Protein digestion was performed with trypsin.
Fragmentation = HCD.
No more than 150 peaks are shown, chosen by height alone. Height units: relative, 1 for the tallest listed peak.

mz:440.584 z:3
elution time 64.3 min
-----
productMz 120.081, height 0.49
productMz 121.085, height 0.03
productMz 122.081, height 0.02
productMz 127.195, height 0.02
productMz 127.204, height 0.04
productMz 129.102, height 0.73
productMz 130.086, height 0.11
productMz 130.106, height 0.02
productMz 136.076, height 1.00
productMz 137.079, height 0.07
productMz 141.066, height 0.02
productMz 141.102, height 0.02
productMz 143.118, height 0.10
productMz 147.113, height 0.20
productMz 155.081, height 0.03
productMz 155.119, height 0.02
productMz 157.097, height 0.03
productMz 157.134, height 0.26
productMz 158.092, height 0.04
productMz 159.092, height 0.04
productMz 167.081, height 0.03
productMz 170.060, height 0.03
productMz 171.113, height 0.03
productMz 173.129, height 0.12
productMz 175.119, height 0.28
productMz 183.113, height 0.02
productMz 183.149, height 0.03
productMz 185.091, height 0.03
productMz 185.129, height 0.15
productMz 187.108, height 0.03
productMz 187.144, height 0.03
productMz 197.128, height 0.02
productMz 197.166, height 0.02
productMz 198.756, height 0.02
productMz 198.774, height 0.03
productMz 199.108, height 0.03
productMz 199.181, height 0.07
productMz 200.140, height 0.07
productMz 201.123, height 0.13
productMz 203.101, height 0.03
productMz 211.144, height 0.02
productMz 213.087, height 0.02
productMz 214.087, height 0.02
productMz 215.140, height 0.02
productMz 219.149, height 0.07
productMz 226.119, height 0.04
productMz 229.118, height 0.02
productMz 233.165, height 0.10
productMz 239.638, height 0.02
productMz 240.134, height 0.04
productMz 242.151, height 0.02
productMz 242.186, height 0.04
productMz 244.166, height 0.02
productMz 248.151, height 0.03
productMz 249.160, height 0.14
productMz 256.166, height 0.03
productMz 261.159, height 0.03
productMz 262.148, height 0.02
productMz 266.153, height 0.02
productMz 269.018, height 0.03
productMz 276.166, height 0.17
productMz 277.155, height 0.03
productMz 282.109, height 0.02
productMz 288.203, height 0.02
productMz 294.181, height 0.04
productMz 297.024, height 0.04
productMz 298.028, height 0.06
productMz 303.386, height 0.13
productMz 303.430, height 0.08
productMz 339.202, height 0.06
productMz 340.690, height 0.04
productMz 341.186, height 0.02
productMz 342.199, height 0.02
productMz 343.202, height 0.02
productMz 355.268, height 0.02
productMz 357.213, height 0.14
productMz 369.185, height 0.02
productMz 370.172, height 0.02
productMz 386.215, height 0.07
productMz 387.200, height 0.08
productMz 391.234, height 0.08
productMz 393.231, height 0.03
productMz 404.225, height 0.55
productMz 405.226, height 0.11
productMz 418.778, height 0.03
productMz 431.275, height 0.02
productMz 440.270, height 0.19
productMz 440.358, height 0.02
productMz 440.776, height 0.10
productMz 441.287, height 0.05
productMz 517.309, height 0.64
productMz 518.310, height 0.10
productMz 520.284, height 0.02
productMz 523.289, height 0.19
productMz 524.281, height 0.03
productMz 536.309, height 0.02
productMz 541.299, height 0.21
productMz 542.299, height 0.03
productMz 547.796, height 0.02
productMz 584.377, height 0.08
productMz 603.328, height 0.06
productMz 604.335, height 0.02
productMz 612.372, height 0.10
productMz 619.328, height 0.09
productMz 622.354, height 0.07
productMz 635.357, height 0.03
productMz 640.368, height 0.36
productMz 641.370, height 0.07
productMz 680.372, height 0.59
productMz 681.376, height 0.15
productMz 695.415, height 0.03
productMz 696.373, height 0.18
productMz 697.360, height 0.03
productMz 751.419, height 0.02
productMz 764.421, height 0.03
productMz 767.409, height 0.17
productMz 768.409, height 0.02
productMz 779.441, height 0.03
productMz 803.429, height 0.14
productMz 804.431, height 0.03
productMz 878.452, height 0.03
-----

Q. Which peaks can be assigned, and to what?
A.
175.119  y1 +R
276.166  y2 +T
404.225  y3 +Q
517.309  y4 +L
680.372  y5 +Y
340.690  y5(2+)
779.441  y6 +V
242.186  b2 +KL
357.213  b3 +D
541.299  b5 +PS
640.368  b6 +V
803.429  b7 +Y
158.092  y1-NH3
386.215  y3-H2O
387.200  y3-NH3
339.202  b3-H2O
523.289  b5-H2O
262.148  b5-H2O(2+)
622.354  b6-H2O
612.372  a6
157.097  int PS-CO
167.081  int PS-H2O
185.091  int PS
187.108  int SV
201.123  int LD-CO
213.087  int DP
229.118  int LD
242.151  int LQ
249.160  int YL-CO
277.155  int YL
136.076  Imm-Y
137.079  Imm-Y 13C
405.226  y3 13C
518.310  y4 13C
542.299  b5 13C
641.370  b6 13C
681.376  y5 13C
804.431  b7 13C

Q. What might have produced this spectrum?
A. KLDPSVYLQTR (confidence 99%)

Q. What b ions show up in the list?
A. b2, b3, b5, b6 and b7.

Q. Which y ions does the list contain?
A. y1, y2, y3, y4, y5 and y6.

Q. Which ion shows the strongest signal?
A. Peak at m/z 136.076, assigned Imm-Y: the immonium ion of tyrosine.

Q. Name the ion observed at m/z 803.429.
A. The annotation at m/z 803.429 is b7, which stands for the first 7 residues (KLDPSVY), charge 1+.